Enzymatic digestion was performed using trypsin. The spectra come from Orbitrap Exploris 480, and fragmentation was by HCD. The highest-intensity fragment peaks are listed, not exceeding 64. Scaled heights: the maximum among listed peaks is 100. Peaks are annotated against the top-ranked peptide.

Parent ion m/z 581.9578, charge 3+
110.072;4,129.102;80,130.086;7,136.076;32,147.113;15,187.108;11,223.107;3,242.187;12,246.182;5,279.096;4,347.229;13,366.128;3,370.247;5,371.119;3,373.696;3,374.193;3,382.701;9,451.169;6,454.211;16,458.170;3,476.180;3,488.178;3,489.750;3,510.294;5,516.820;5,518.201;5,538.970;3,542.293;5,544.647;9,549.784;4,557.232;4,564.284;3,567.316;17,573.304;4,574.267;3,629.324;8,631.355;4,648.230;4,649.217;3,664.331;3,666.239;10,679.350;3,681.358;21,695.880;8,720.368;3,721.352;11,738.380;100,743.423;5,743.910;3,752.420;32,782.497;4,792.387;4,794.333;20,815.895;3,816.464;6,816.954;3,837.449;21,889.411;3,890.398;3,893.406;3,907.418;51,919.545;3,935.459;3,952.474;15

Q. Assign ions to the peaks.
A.
- 129.102: y1-H2O
- 130.086: y1-NH3
- 136.076: imm(Y)
- 147.113: y1
- 242.187: b2
- 246.182: y2
- 279.096: internal YD
- 347.229: y3
- 366.128: internal DSY
- 370.247: b3
- 454.211: b8(2+)
- 510.294: y4
- 542.293: b5
- 567.316: y5
- 629.324: b6
- 664.331: y6-NH3
- 681.358: y6
- 720.368: y7-H2O
- 721.352: y7-NH3
- 738.380: y7
- 792.387: b7
- 815.895: y15(2+)
- 837.449: y8
- 889.411: b8-H2O
- 890.398: b8-NH3
- 907.418: b8
- 952.474: y9

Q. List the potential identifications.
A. IKQGDSYDVGNGYTVK
Estimated confidence: almost certain, 99%
Competing matches: nothing close

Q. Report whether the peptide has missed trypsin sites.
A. n = 1; after K2.

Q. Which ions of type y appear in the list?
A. y1, y2, y3, y4, y5, y6, y7, y8, y9 and y15.

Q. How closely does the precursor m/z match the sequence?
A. Calculation gives m/z 581.9565, hence an error of +2.3 ppm.